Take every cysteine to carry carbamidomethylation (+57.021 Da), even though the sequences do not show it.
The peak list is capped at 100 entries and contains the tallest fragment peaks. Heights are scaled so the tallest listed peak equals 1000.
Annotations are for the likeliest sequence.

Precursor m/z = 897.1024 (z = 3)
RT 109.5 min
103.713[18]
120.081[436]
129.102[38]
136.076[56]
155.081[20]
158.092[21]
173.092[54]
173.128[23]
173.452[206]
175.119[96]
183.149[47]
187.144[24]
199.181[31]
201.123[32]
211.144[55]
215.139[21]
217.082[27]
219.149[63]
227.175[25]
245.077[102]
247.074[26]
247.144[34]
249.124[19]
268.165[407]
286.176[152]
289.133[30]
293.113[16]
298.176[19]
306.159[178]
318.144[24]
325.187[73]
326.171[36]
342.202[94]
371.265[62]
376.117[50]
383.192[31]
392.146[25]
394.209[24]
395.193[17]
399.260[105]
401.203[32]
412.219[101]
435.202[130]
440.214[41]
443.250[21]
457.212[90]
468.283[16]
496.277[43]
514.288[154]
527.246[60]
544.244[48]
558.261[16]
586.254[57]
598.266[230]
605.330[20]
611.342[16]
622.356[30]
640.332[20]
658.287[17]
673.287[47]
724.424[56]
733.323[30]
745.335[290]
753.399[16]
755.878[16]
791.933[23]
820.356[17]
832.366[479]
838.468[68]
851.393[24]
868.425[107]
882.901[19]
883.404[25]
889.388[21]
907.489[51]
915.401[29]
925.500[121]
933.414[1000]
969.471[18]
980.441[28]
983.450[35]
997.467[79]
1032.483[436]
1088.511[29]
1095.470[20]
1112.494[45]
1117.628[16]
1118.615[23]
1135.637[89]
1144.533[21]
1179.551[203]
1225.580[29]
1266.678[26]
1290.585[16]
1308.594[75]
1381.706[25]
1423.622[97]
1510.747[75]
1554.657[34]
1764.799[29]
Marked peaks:
m/z 175.119: y1 +R
m/z 306.159: y2 +M
m/z 435.202: y3 +E
m/z 598.266: y4 +Y
m/z 745.335: y5 +F
m/z 832.366: y6 +S
m/z 933.414: y7 +T
m/z 1032.483: y8 +V
m/z 1179.551: y9 +F
m/z 1308.594: y10 +E
m/z 1423.622: y11 +D
m/z 1554.657: y12 +M
m/z 1764.799: y14 +PL
m/z 882.901: y14²⁺
m/z 983.450: y16²⁺ +NS
m/z 1088.511: y18²⁺ +PL
m/z 173.092: b2 +AT
m/z 286.176: b3 +I
m/z 399.260: b4 +I
m/z 514.288: b5 +D
m/z 611.342: b6 +P
m/z 724.424: b7 +L
m/z 838.468: b8 +N
m/z 925.500: b9 +S
m/z 1135.637: b11 +PL
m/z 1266.678: b12 +M
m/z 1381.706: b13 +D
m/z 1510.747: b14 +E
m/z 158.092: y1-NH3
m/z 289.133: y2-NH3
m/z 915.401: y7-H2O
m/z 1290.585: y10-H2O
m/z 155.081: b2-H2O
m/z 268.165: b3-H2O
m/z 496.277: b5-H2O
m/z 907.489: b9-H2O
m/z 1117.628: b11-H2O
m/z 1118.615: b11-NH3
m/z 371.265: a4
m/z 173.128: int(VT-CO)
m/z 183.149: int(PL-CO)
m/z 187.144: int(TI-CO)
m/z 199.181: int(II-CO)
m/z 201.123: int(VT)
m/z 211.144: int(PL)
m/z 215.139: int(TI)
m/z 217.082: int(DE-CO)
m/z 219.149: int(FV-CO)
m/z 227.175: int(II)
m/z 245.077: int(DE)
m/z 247.074: int(MD)
m/z 247.144: int(FV)
m/z 293.113: int(YE)
m/z 298.176: int(SPL)
m/z 325.187: int(PLN)
m/z 326.171: int(IDP)
m/z 342.202: int(IID)
m/z 376.117: int(MDE)
m/z 392.146: int(DEF)
m/z 412.219: int(PLNS)
m/z 440.214: int(DPLN)
m/z 443.250: int(TIID)
m/z 457.212: int(PLMD)
m/z 586.254: int(PLMDE)
m/z 622.356: int(PLNSPL)
m/z 733.323: int(PLMDEF)
m/z 120.081: imm F
m/z 136.076: imm Y
m/z 883.404: y14²⁺ isotope
Top hit: ATIIDPLNSPLMDEFVTSFYEMR
How sure: secure, 99%
Modified residues: none | Monoisotopic mass: 2688.2815 Da | Precursor mass error: +1.4 ppm | Intensity explained: 86% | Bond coverage: 20 of 22 | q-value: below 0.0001 | Protein: Phosphate acetyltransferase (pta, A0AA86DY27) | Location: 438-460

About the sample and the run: The study's record names Sulfurospirillum multivorans and Sulfurospirillum cavolei NBRC 109482. Proteomics of Sulfurospirillum multivorans and Sulfurospirillum cavolei to study fermentative hydrogen production. Cells were grown on pyruvate alone (fermentation) or pyruvate with fumarate as electron acceptor (respiration), and their proteomes were compared to identify the hydrogenase and enzymes involved in fermentation. Experimental condition: material: cells; extract: crude extract, short SDS gel cleanup. Protease for the digest: trypsin. Run on Orbitrap Fusion, fragmented with HCD.